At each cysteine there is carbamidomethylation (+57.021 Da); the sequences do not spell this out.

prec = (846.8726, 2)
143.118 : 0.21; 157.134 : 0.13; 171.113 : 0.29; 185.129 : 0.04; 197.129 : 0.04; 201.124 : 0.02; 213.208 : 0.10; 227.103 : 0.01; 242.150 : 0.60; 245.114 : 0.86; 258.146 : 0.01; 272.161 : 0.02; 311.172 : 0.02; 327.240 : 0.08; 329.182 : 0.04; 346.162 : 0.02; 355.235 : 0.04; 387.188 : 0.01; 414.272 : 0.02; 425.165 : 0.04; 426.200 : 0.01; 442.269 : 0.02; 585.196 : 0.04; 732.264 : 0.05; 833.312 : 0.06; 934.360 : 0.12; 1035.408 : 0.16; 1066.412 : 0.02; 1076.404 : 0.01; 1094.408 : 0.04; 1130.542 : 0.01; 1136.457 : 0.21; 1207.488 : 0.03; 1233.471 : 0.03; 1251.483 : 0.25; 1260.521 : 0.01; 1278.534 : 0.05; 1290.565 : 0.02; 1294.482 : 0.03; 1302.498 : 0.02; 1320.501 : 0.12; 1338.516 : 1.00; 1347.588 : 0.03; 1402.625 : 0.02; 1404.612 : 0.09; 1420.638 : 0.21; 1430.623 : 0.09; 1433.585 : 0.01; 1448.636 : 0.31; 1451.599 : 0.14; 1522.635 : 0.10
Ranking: no peptide assigned
Precursor neutral mass: 1691.731 Da

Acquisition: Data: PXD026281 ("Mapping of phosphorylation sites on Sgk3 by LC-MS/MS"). The sample comes from Homo sapiens. The digestion used Glu-C. Acquired on Q Exactive. Where isotope peaks gave a fragment's charge, it was converted to its singly charged m/z.